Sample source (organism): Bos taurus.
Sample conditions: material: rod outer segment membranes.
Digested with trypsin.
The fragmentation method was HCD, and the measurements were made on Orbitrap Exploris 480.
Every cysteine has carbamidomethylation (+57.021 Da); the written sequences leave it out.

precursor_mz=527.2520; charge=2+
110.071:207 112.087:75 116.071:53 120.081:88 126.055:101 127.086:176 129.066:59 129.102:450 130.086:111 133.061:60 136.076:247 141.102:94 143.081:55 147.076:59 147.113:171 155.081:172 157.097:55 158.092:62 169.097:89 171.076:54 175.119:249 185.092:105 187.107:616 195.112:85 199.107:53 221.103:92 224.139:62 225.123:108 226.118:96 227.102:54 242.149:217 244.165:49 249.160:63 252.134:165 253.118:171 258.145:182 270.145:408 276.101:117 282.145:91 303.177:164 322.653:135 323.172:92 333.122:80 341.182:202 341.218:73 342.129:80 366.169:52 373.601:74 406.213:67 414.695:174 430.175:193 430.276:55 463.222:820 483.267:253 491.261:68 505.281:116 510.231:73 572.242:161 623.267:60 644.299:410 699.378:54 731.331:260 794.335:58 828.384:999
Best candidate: AGPPSPEDAGR, 0.99
Chemical formula: C43H68N14O17; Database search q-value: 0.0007; Termini: one end was not made by the enzyme
Peak assignments: 112.087 is imm R-NH3; 129.066 is b2+; 158.092 is y1-NH3+; 175.119 is y1+; 226.118 is b3+; 252.134 is int. GPP; 282.145 is int. PPS; 303.177 is y3+; 322.653 is y6++; 323.172 is b4+; 342.129 is int. PED; 366.169 is y7++; 414.695 is y8++; 463.222 is y9++; 623.267 is int. PPSPED; 644.299 is y6+; 731.331 is y7+; 828.384 is y8+